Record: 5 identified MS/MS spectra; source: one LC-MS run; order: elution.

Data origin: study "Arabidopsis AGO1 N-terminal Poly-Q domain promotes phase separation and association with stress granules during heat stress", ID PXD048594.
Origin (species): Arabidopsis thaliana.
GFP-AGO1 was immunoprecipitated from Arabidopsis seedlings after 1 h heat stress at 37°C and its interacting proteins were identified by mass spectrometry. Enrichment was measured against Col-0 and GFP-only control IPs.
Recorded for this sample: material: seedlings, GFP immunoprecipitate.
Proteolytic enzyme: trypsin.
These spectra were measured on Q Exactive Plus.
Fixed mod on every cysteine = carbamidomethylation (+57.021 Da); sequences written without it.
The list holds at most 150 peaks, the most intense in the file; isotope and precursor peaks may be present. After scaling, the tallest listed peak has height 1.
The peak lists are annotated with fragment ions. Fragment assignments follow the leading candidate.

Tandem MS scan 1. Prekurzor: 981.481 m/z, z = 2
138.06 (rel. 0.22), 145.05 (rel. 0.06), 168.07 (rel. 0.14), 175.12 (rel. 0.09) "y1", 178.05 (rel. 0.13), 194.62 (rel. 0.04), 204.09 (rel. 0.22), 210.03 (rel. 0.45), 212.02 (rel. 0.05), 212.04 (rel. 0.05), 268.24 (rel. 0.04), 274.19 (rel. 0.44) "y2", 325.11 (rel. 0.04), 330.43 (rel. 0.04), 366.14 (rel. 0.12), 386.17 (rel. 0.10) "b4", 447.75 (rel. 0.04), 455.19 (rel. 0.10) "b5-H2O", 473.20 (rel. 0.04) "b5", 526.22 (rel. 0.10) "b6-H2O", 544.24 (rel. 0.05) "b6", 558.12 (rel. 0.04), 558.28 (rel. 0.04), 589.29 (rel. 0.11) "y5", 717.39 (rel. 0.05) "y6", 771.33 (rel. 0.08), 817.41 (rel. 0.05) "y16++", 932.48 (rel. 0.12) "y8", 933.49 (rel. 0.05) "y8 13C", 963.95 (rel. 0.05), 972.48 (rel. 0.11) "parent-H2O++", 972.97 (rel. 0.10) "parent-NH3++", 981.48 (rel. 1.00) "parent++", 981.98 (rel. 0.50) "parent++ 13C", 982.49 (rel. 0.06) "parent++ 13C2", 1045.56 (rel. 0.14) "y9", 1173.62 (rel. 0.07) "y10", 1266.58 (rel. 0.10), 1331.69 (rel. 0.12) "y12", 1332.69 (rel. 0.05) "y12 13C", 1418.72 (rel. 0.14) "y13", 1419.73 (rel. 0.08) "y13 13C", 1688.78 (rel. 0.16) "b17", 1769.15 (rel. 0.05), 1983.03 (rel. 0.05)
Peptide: [+42.0106]-ATNGSASSAQLSQKEADVR
Chance of being right: 99%
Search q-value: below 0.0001

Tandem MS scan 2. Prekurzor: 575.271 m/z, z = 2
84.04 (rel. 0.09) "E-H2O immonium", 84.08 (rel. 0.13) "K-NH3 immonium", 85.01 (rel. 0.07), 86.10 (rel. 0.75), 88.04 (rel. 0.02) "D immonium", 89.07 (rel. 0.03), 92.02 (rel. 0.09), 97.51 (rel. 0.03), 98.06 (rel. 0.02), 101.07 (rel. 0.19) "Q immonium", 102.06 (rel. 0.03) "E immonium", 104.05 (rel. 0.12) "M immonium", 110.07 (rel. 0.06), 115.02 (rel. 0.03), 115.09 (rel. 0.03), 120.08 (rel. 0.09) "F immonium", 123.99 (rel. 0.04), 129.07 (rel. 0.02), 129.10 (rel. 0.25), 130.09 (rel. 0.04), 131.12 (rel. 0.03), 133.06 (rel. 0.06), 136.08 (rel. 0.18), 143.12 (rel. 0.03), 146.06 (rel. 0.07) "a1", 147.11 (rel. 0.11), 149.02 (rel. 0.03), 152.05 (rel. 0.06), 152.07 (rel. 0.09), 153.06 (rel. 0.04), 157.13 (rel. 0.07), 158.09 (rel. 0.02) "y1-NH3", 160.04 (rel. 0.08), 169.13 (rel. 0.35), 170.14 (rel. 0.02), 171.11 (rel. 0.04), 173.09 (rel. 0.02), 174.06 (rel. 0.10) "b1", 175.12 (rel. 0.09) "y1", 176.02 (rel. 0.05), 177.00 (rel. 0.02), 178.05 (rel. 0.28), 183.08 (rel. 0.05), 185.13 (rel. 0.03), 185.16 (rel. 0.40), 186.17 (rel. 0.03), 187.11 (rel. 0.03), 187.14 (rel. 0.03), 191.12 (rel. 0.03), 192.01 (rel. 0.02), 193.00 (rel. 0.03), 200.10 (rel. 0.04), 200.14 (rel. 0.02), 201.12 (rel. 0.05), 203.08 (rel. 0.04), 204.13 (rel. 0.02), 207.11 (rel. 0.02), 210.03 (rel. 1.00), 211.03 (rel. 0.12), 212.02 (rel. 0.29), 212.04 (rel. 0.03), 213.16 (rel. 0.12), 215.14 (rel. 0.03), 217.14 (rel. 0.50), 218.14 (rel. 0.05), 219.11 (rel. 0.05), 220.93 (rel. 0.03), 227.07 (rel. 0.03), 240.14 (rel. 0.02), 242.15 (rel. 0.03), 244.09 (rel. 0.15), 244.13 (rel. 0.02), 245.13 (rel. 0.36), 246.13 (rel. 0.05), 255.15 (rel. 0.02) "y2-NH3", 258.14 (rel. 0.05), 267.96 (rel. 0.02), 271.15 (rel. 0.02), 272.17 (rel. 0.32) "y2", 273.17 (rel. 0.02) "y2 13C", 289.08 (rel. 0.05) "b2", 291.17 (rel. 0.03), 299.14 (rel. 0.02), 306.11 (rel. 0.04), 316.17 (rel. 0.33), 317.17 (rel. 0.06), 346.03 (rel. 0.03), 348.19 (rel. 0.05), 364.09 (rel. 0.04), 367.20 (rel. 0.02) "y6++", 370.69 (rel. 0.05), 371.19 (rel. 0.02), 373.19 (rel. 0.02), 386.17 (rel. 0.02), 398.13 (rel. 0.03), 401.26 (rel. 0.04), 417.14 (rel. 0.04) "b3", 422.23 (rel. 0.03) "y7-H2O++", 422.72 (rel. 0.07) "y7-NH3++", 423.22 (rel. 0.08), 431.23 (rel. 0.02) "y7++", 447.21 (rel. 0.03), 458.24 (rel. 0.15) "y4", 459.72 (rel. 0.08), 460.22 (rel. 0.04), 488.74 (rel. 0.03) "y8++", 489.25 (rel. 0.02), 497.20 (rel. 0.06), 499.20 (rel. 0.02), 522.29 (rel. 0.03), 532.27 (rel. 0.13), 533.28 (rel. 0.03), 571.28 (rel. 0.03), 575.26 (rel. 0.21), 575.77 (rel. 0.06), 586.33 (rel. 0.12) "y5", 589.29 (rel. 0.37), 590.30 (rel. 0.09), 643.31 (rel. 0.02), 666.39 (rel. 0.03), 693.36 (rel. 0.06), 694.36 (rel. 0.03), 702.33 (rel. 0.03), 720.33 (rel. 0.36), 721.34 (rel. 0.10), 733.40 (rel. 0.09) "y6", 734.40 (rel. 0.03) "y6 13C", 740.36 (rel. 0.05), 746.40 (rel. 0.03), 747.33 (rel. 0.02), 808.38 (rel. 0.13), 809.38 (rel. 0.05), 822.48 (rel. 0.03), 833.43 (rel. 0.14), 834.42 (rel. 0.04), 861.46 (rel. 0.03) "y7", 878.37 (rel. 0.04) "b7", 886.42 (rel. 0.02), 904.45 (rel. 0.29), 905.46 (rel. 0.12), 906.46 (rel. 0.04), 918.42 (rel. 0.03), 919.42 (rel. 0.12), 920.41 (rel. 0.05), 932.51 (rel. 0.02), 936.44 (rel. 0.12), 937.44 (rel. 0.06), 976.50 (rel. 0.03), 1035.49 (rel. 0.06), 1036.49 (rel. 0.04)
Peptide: [+42.0106]-MDQFKGEPR
Chance of being right: 90%
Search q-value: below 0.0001
Further peaks fit a co-eluting peptide: IMAIMGPSGSGK [z=2] - 147.11 y1, 204.13 y2, 245.13 b2, 291.17 y3, 316.17 b3, 348.19 y4, 532.27 y6, 589.29 y7, 720.33 y8, 904.45 y10, 1035.49 y11

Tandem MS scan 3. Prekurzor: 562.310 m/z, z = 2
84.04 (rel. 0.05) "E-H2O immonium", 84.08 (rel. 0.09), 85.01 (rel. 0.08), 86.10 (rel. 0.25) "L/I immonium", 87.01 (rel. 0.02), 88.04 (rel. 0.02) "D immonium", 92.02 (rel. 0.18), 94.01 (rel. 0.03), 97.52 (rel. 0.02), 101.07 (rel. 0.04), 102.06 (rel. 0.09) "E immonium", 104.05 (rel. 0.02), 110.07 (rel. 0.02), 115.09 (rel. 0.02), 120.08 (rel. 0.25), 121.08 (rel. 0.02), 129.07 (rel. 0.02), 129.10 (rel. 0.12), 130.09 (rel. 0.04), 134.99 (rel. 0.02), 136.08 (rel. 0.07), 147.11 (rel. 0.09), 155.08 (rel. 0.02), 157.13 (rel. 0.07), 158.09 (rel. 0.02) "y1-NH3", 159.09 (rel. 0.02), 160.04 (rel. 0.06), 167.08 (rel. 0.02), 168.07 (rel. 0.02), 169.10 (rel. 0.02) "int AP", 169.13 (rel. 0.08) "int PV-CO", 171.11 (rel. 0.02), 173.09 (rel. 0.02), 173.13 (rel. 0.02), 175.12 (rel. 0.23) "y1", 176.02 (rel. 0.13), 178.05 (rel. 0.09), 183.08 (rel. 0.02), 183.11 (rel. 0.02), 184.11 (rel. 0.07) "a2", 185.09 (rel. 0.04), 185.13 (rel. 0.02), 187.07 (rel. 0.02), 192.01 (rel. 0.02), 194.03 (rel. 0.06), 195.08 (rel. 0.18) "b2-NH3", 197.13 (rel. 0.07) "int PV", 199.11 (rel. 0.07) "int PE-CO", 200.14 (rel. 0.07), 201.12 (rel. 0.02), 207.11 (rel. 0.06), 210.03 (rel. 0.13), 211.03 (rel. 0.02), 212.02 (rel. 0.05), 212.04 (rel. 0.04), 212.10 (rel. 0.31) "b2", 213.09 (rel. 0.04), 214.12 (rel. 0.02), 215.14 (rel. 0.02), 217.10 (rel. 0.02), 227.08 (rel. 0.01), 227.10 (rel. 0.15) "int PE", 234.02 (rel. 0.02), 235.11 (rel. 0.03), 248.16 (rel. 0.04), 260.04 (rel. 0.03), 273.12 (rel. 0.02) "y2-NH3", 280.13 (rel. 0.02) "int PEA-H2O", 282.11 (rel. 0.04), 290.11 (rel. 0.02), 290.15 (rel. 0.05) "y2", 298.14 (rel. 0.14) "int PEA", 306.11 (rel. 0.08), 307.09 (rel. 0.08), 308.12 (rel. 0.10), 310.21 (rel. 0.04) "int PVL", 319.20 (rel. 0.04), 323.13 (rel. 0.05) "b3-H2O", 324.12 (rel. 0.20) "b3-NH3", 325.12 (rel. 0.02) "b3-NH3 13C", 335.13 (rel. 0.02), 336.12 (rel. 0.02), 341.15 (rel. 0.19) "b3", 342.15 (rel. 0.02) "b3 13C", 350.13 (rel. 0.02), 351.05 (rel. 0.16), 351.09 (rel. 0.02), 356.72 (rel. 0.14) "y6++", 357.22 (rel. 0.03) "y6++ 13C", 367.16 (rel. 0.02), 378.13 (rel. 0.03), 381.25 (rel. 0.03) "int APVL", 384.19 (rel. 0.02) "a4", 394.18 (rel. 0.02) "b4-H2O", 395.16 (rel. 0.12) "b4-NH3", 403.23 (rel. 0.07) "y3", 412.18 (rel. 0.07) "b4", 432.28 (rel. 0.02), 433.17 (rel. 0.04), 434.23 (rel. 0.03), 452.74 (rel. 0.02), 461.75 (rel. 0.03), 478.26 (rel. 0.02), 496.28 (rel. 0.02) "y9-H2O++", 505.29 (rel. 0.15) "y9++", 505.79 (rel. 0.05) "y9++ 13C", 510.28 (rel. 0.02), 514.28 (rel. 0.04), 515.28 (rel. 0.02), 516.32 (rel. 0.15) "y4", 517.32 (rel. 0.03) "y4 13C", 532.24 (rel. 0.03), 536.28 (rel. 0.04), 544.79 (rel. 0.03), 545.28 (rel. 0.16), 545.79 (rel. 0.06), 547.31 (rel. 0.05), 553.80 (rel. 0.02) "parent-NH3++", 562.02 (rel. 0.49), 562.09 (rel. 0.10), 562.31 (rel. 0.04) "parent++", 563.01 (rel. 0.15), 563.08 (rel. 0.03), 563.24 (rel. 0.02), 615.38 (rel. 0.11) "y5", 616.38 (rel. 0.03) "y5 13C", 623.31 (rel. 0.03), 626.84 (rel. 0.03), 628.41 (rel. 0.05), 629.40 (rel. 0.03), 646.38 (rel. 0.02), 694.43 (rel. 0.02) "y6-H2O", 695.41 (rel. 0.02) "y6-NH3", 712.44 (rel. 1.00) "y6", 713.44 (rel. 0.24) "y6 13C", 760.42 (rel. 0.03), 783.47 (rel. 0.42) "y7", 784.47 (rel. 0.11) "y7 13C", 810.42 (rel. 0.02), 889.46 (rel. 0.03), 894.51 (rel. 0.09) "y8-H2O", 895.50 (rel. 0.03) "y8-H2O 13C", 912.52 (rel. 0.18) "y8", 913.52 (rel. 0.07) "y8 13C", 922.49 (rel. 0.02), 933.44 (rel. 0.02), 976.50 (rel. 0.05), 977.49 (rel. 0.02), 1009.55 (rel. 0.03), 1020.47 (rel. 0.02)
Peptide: NPEAPVLLDR
Chance of being right: 99%
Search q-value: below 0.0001

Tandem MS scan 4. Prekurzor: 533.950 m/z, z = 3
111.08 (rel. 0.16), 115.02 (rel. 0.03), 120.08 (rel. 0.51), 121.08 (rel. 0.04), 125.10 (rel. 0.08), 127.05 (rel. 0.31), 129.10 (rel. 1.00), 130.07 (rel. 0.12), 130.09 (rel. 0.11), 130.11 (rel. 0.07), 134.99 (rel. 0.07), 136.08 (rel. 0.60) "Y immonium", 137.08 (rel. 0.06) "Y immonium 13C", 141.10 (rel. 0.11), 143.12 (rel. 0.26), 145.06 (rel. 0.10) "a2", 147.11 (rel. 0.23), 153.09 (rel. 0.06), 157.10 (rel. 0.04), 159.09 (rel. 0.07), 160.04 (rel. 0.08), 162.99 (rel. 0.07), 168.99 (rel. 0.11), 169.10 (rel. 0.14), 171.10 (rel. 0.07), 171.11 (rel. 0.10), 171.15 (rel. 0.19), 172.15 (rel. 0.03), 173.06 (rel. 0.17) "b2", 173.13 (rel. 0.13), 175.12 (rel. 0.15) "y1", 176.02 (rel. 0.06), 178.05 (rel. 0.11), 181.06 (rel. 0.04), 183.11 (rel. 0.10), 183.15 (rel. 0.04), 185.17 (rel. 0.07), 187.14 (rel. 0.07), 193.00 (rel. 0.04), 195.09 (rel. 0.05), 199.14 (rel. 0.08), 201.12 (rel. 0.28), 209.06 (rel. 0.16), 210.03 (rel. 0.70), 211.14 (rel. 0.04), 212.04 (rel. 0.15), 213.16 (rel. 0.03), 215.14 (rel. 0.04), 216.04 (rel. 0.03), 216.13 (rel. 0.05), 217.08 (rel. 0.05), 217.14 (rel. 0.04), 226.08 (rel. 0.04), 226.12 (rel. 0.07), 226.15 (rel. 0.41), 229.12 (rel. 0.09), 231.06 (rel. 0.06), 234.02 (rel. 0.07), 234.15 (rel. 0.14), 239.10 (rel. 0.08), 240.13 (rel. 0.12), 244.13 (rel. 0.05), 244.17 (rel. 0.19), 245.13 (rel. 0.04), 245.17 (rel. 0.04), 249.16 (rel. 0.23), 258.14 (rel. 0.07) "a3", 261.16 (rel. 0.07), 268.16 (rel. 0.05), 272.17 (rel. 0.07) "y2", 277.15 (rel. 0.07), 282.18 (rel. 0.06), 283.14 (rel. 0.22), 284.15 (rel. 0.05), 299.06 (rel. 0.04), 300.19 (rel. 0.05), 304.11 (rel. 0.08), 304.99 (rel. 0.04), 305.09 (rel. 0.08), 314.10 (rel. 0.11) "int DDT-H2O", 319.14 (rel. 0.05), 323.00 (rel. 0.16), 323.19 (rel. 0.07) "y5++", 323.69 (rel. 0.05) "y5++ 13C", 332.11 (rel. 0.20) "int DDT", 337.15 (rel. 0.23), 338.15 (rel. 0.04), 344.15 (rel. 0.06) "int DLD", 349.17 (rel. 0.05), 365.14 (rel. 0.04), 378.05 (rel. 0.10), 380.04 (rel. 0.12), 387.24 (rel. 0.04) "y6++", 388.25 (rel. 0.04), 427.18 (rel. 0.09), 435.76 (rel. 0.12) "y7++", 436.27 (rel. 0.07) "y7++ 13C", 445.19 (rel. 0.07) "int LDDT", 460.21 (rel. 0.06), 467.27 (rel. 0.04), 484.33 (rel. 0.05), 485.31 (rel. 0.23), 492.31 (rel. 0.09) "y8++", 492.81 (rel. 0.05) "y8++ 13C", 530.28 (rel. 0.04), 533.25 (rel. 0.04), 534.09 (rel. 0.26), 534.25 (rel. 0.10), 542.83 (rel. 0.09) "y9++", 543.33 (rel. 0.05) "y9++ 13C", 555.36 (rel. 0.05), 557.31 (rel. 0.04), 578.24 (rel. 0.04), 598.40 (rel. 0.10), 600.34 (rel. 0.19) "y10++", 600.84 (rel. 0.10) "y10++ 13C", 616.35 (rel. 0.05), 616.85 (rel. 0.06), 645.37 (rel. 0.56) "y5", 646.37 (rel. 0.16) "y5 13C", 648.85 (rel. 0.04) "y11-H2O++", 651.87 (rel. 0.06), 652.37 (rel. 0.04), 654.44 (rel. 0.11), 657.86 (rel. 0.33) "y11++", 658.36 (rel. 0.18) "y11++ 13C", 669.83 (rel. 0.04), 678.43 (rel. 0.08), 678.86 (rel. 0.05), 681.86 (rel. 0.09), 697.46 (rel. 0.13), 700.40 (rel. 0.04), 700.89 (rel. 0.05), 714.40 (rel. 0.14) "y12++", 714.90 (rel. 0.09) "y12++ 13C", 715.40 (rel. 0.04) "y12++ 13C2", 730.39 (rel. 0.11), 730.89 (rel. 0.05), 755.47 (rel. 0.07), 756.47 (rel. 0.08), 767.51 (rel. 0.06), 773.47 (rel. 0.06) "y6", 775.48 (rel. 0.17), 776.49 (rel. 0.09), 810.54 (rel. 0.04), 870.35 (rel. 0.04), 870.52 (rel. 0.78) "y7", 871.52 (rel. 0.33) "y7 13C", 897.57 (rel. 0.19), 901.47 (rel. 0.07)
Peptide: GDLDDTLPKPYLPR
Chance of being right: 99%
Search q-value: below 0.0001
Further peaks fit a co-eluting peptide: AVSLVLPQLK [z=2] - 147.11 y1, 171.11 b2, 485.31 y4, 598.40 y5, 697.46 y6, 810.54 y7, 897.57 y8

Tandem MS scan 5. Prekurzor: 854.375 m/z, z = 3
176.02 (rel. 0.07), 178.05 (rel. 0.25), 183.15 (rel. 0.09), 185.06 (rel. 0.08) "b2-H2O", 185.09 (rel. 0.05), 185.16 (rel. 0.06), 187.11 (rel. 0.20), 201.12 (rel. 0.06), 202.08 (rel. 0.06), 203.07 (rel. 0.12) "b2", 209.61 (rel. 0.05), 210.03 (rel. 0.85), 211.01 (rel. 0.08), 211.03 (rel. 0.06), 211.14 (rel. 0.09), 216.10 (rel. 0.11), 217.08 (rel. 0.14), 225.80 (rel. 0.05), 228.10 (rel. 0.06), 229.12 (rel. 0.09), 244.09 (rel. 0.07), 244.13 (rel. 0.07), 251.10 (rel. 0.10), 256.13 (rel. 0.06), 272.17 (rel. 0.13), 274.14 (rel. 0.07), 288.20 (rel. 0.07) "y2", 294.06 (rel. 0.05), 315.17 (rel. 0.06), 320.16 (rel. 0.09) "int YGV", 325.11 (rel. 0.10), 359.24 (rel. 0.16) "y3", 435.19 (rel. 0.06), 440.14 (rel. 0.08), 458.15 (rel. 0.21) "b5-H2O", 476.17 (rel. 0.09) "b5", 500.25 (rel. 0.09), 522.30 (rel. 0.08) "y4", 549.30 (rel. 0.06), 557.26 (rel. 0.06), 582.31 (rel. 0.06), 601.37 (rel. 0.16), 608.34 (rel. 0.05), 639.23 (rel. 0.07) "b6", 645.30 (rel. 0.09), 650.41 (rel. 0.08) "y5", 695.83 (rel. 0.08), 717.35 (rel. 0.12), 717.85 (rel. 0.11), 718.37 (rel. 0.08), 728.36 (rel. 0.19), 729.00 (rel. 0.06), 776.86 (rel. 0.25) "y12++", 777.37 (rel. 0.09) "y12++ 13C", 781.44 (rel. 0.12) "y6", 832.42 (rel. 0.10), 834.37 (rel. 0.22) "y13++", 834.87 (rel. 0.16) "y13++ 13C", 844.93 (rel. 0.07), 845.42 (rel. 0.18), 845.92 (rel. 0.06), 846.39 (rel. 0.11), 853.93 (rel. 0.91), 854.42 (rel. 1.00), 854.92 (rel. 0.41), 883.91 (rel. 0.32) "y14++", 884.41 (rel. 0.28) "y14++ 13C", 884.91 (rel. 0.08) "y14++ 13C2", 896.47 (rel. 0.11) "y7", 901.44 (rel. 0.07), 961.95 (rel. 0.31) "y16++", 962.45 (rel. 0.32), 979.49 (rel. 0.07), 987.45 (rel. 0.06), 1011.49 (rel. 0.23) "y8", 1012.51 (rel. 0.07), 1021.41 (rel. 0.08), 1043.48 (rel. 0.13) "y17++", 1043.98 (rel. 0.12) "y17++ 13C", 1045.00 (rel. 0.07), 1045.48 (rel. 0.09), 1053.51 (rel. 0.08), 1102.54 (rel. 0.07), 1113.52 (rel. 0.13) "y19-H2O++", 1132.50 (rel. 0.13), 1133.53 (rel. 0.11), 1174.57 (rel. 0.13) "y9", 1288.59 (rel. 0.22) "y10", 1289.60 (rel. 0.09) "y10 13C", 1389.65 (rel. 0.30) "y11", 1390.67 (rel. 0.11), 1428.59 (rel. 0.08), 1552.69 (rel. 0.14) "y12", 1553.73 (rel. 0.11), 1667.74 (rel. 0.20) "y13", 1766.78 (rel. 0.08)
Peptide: DSDGTYGVVDYTNYDDMKYAIR
Chance of being right: 99%
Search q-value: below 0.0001